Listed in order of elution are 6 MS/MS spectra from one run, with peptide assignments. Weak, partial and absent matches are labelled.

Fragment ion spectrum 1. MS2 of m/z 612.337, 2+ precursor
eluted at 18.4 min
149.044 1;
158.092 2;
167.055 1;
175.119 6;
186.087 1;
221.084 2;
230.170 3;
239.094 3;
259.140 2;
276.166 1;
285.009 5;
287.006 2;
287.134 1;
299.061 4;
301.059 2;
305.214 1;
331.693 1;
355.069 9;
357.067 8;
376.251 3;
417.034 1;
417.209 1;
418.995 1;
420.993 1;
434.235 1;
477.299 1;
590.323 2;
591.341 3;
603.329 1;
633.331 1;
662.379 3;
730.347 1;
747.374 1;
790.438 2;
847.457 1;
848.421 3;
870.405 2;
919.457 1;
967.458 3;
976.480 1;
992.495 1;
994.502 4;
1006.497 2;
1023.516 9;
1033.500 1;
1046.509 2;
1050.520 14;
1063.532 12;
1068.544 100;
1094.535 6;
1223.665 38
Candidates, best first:
  (+304.21)-ATNAQGTTR - highly likely, 90%
Peak identities:
149.044 1 [?];
158.092 2 [y1-NH3];
167.055 1 [?];
175.119 6 [y1];
186.087 1 [?];
221.084 2 [?];
230.170 3 [?];
239.094 3 [?];
259.140 2 [y2-NH3];
276.166 1 [y2];
285.009 5 [?];
287.006 2 [?];
287.134 1 [?];
299.061 4 [?];
301.059 2 [?];
305.214 1 [cleaved tag];
331.693 1 [?];
355.069 9 [?];
357.067 8 [?];
376.251 3 [b1];
417.034 1 [?];
417.209 1 [y4-NH3];
418.995 1 [?];
420.993 1 [?];
434.235 1 [y4];
477.299 1 [b2];
590.323 2 [?];
591.341 3 [b3];
603.329 1 [parent-H2O²⁺];
633.331 1 [y6];
662.379 3 [b4];
730.347 1 [y7-NH3];
747.374 1 [y7];
790.438 2 [b5];
847.457 1 [b6];
848.421 3 [y8];
870.405 2 [?];
919.457 1 [?];
967.458 3 [?];
976.480 1 [?];
992.495 1 [?];
994.502 4 [?];
1006.497 2 [?];
1023.516 9 [?];
1033.500 1 [?];
1046.509 2 [?];
1050.520 14 [?];
1063.532 12 [?];
1068.544 100 [?];
1094.535 6 [?];
1223.665 38 [parent]

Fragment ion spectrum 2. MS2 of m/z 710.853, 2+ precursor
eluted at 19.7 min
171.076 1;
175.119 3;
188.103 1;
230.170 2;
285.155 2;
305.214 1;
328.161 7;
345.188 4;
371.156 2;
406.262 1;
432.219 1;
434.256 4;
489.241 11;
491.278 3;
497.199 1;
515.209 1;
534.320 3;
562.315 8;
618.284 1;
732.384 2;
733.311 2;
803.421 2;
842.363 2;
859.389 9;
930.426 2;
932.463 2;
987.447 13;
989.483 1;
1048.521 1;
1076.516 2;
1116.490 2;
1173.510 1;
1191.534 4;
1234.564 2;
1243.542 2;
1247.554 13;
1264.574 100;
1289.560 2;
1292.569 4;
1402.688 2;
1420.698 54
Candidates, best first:
  (+304.21)-EGSPGAEGSP(+15.99)GR - more likely than not, 75%
Peak identities:
171.076 1 [?];
175.119 3 [y1];
188.103 1 [?];
230.170 2 [?];
285.155 2 [?];
305.214 1 [cleaved tag];
328.161 7 [y3-NH3];
345.188 4 [y3];
371.156 2 [?];
406.262 1 [a1];
432.219 1 [y4];
434.256 4 [b1];
489.241 11 [y5];
491.278 3 [b2];
497.199 1 [?];
515.209 1 [?];
534.320 3 [?];
562.315 8 [?];
618.284 1 [y6];
732.384 2 [b5];
733.311 2 [?];
803.421 2 [b6];
842.363 2 [?];
859.389 9 [?];
930.426 2 [y10];
932.463 2 [b7];
987.447 13 [y11];
989.483 1 [b8];
1048.521 1 [a9];
1076.516 2 [b9];
1116.490 2 [?];
1173.510 1 [?];
1191.534 4 [?];
1234.564 2 [?];
1243.542 2 [?];
1247.554 13 [?];
1264.574 100 [?];
1289.560 2 [?];
1292.569 4 [?];
1402.688 2 [?];
1420.698 54 [parent]

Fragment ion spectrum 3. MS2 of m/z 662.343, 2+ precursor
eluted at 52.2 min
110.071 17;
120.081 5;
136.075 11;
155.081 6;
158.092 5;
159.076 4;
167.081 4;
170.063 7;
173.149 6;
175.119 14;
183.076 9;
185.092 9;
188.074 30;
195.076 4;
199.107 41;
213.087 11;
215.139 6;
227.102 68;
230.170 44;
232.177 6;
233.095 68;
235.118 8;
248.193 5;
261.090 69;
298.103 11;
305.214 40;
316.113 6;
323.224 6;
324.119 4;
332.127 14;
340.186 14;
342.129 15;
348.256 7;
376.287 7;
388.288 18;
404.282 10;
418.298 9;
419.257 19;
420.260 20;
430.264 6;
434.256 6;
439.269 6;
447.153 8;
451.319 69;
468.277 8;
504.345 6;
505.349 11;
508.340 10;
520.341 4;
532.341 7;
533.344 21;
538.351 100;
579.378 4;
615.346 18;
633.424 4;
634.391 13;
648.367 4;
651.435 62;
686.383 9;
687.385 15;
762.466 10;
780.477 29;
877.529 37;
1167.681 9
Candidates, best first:
  MEADPELSK(+304.21) - almost certain, 99%
Peak identities:
110.071 17 [?];
120.081 5 [?];
136.075 11 [?];
155.081 6 [?];
158.092 5 [?];
159.076 4 [?];
167.081 4 [?];
170.063 7 [?];
173.149 6 [?];
175.119 14 [?];
183.076 9 [?];
185.092 9 [internal DP-CO];
188.074 30 [?];
195.076 4 [?];
199.107 41 [internal PE-CO];
213.087 11 [internal DP];
215.139 6 [?];
227.102 68 [internal PE];
230.170 44 [?];
232.177 6 [?];
233.095 68 [a2];
235.118 8 [?];
248.193 5 [?];
261.090 69 [b2];
298.103 11 [internal EAD-H2O];
305.214 40 [cleaved tag];
316.113 6 [internal EAD];
323.224 6 [?];
324.119 4 [internal DPE-H2O];
332.127 14 [b3];
340.186 14 [internal PEL];
342.129 15 [internal DPE];
348.256 7 [?];
376.287 7 [?];
388.288 18 [?];
404.282 10 [?];
418.298 9 [?];
419.257 19 [?];
420.260 20 [?];
430.264 6 [y5-H2O²⁺];
434.256 6 [?];
439.269 6 [y5²⁺];
447.153 8 [b4];
451.319 69 [y1];
468.277 8 [?];
504.345 6 [?];
505.349 11 [?];
508.340 10 [?];
520.341 4 [y2-H2O];
532.341 7 [?];
533.344 21 [?];
538.351 100 [y2];
579.378 4 [?];
615.346 18 [?];
633.424 4 [y3-H2O];
634.391 13 [?];
648.367 4 [?];
651.435 62 [y3];
686.383 9 [?];
687.385 15 [?];
762.466 10 [y4-H2O];
780.477 29 [y4];
877.529 37 [y5];
1167.681 9 [?]

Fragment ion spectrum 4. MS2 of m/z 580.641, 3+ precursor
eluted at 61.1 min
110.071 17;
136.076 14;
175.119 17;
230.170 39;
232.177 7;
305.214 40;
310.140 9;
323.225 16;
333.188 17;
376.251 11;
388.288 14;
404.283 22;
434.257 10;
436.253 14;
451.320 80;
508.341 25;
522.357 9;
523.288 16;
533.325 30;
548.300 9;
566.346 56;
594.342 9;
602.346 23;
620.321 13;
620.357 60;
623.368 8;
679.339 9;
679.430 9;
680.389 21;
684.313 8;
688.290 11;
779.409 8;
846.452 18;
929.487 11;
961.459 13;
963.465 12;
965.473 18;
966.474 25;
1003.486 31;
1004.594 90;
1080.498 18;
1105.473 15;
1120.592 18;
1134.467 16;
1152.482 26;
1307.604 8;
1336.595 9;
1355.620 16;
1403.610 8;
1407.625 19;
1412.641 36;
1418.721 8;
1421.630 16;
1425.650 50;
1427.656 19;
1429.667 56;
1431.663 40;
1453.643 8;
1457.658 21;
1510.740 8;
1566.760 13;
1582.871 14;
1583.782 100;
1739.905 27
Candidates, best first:
  (+304.21)-AEDGENYAIK(+304.21) + a sodium ion in place of a proton (+21.982 Da) (site open) - less likely, 25%
Peak identities:
110.071 17 [?];
136.076 14 [Imm-Y];
175.119 17 [?];
230.170 39 [?];
232.177 7 [?];
305.214 40 [cleaved tag];
310.140 9 [?];
323.225 16 [?];
333.188 17 [?];
376.251 11 [b1];
388.288 14 [?];
404.283 22 [?];
434.257 10 [?];
436.253 14 [?];
451.320 80 [y1];
508.341 25 [?];
522.357 9 [?];
523.288 16 [y6-H2O²⁺];
533.325 30 [?];
548.300 9 [?];
566.346 56 [?];
594.342 9 [?];
602.346 23 [?];
620.321 13 [b3];
620.357 60 [?];
623.368 8 [?];
679.339 9 [?];
679.430 9 [?];
680.389 21 [?];
684.313 8 [?];
688.290 11 [?];
779.409 8 [?];
846.452 18 [?];
929.487 11 [?];
961.459 13 [?];
963.465 12 [?];
965.473 18 [?];
966.474 25 [?];
1003.486 31 [?];
1004.594 90 [?];
1080.498 18 [?];
1105.473 15 [b7];
1120.592 18 [y7];
1134.467 16 [?];
1152.482 26 [?];
1307.604 8 [?];
1336.595 9 [?];
1355.620 16 [?];
1403.610 8 [?];
1407.625 19 [?];
1412.641 36 [?];
1418.721 8 [?];
1421.630 16 [?];
1425.650 50 [?];
1427.656 19 [?];
1429.667 56 [?];
1431.663 40 [?];
1453.643 8 [?];
1457.658 21 [?];
1510.740 8 [?];
1566.760 13 [?];
1582.871 14 [?];
1583.782 100 [?];
1739.905 27 [parent]

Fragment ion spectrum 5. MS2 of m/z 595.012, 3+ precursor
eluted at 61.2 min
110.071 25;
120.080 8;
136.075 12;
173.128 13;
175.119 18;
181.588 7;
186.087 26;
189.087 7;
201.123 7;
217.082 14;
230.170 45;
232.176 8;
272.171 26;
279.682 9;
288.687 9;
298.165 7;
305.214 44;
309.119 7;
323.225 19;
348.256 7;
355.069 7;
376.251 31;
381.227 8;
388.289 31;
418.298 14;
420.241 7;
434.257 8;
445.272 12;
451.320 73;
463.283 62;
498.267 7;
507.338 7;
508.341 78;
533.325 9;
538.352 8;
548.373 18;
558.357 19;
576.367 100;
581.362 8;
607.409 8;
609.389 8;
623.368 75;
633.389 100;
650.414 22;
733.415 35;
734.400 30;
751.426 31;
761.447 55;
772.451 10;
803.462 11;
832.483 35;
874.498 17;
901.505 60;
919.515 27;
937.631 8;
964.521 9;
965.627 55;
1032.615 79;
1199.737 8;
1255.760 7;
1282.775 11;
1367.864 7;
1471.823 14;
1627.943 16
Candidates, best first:
  (+304.21)-ASLGQASIQN(+0.98)GK(+304.21) - highly likely, 90%
Peak identities:
110.071 25 [?];
120.080 8 [?];
136.075 12 [?];
173.128 13 [internal SL-CO];
175.119 18 [?];
181.588 7 [?];
186.087 26 [internal GQ];
189.087 7 [?];
201.123 7 [internal SL];
217.082 14 [?];
230.170 45 [?];
232.176 8 [?];
272.171 26 [?];
279.682 9 [?];
288.687 9 [?];
298.165 7 [?];
305.214 44 [cleaved tag];
309.119 7 [?];
323.225 19 [?];
348.256 7 [a1];
355.069 7 [?];
376.251 31 [b1];
381.227 8 [?];
388.289 31 [?];
418.298 14 [?];
420.241 7 [?];
434.257 8 [?];
445.272 12 [b2-H2O];
451.320 73 [y1];
463.283 62 [b2];
498.267 7 [?];
507.338 7 [?];
508.341 78 [y2];
533.325 9 [?];
538.352 8 [?];
548.373 18 [a3];
558.357 19 [b3-H2O];
576.367 100 [b3];
581.362 8 [?];
607.409 8 [?];
609.389 8 [?];
623.368 75 [y3];
633.389 100 [b4];
650.414 22 [?];
733.415 35 [y4-H2O];
734.400 30 [y4-NH3];
751.426 31 [y4];
761.447 55 [b5];
772.451 10 [?];
803.462 11 [?];
832.483 35 [b6];
874.498 17 [?];
901.505 60 [b7-H2O];
919.515 27 [b7];
937.631 8 [?];
964.521 9 [?];
965.627 55 [?];
1032.615 79 [?];
1199.737 8 [?];
1255.760 7 [?];
1282.775 11 [?];
1367.864 7 [?];
1471.823 14 [?];
1627.943 16 [?]

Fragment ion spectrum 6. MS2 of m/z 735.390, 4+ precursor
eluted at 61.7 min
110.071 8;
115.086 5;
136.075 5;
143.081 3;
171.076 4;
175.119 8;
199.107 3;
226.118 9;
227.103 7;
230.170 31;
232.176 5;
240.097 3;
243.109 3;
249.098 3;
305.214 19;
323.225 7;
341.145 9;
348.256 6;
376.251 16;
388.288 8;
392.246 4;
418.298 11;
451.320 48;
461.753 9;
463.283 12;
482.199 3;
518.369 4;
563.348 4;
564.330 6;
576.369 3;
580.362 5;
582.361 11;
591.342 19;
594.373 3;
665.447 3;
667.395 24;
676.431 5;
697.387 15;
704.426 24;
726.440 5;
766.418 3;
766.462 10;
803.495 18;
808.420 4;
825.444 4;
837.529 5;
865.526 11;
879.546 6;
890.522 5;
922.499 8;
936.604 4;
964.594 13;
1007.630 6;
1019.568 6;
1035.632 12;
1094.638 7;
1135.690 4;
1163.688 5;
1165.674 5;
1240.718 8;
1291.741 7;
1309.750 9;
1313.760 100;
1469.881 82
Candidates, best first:
  VLRPQVTAVAQQNQGEAPEPQDMK(+304.21) - highly likely, 90%
Peak identities:
110.071 8 [?];
115.086 5 [?];
136.075 5 [?];
143.081 3 [?];
171.076 4 [?];
175.119 8 [?];
199.107 3 [?];
226.118 9 [?];
227.103 7 [?];
230.170 31 [?];
232.176 5 [?];
240.097 3 [?];
243.109 3 [?];
249.098 3 [?];
305.214 19 [cleaved tag];
323.225 7 [?];
341.145 9 [internal PQD];
348.256 6 [?];
376.251 16 [?];
388.288 8 [?];
392.246 4 [?];
418.298 11 [?];
451.320 48 [y1];
461.753 9 [y5²⁺];
463.283 12 [?];
482.199 3 [?];
518.369 4 [?];
563.348 4 [?];
564.330 6 [?];
576.369 3 [?];
580.362 5 [?];
582.361 11 [y2];
591.342 19 [?];
594.373 3 [b5];
665.447 3 [?];
667.395 24 [?];
676.431 5 [?];
697.387 15 [y3];
704.426 24 [?];
726.440 5 [?];
766.418 3 [?];
766.462 10 [?];
803.495 18 [?];
808.420 4 [y4-NH3];
825.444 4 [y4];
837.529 5 [a8];
865.526 11 [b8];
879.546 6 [?];
890.522 5 [?];
922.499 8 [y5];
936.604 4 [a9];
964.594 13 [b9];
1007.630 6 [a10];
1019.568 6 [?];
1035.632 12 [b10];
1094.638 7 [?];
1135.690 4 [a11];
1163.688 5 [b11];
1165.674 5 [?];
1240.718 8 [?];
1291.741 7 [b12];
1309.750 9 [?];
1313.760 100 [?];
1469.881 82 [?]

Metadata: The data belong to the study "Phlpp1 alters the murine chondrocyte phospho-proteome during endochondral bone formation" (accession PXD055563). The specimen is from Mus musculus. Recorded for this sample: material: chondrocytes; extract: total protein (unenriched); fraction: 06. The sample was digested using trypsin. Mass spectrometer: Orbitrap Fusion Lumos.